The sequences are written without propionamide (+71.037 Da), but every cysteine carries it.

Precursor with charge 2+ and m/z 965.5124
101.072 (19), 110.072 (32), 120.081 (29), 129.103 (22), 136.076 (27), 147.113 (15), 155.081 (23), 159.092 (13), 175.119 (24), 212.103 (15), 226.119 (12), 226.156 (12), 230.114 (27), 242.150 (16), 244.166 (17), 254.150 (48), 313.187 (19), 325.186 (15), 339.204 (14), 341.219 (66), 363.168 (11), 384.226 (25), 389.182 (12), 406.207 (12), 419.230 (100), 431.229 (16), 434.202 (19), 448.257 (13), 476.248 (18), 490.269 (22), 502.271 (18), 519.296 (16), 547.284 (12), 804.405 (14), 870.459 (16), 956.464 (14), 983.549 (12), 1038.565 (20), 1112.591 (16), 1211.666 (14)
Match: TQQTFLVEIGTEELPPK - near certain
Formula: C87H140N20O29 | Calculated monoisotopic mass: 1929.0095 Da | Error: +0.4 ppm | Explained intensity: 35% | Cleavages seen: 8 of 16 | Stretches of unproven order: T1-Q2, Q3-L6, G10-L14
Identified fragments: 101.07 is imm Q | 120.08 is imm F | 129.10 is y1-H2O | 147.11 is y1 | 212.10 is b2-H2O | 226.16 is y2-H2O | 230.11 is b2 | 244.17 is y2 | 341.22 is y3 | 490.27 is int. QTFL | 870.46 is y8 | 983.55 is y9 | 1112.59 is y10 | 1211.67 is y11

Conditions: Protease used: trypsin. For these measurements the instrument was Q Exactive.